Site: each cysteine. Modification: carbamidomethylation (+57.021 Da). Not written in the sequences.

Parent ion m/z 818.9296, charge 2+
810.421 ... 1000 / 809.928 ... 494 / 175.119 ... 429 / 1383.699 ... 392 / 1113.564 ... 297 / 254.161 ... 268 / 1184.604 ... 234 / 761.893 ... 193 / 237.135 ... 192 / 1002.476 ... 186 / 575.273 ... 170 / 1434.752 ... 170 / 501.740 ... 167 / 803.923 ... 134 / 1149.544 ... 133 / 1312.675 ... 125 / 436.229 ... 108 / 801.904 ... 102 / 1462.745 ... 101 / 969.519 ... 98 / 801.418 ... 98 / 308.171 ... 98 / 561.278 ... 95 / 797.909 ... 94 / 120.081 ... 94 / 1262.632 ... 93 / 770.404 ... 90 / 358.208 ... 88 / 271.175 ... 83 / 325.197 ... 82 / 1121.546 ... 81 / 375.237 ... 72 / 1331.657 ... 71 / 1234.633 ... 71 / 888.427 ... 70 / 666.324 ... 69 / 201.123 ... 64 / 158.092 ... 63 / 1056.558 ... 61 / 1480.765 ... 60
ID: PRAQAGSGYNFLSLR
Posterior probability: 99%
Mods: none; Calculated monoisotopic mass: 1635.8481 Da; Precursor mass error: -2.1 ppm; Matched intensity: 91%; Bond coverage: 12 of 14; Precursor neutral mass: 1635.845 Da
Annotation:
120.081 immonium F
158.092 y1-NH3
175.119 y1
201.123 internal LS
237.135 b2-NH3
254.161 b2
271.175 y2-NH3
308.171 b3-NH3
325.197 b3
358.208 y3-NH3
375.237 y3
436.229 b4-NH3
501.740 b10 2+
575.273 b11 2+
666.324 b13-H2O 2+
761.893 y14-NH3 2+
770.404 y14 2+
809.928 prec-H2O 2+
810.421 prec-NH3 2+
888.427 b9
969.519 y8
1002.476 b10
1056.558 y9
1113.564 y10
1121.546 a11
1149.544 b11
1184.604 y11
1234.633 a12
1262.632 b12
1312.675 y12
1331.657 b13-H2O
1383.699 y13
1434.752 a14
1462.745 b14

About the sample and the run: Experimental condition: run type: standard. Fragmentation mode: HCD. The peptides are synthetic standards.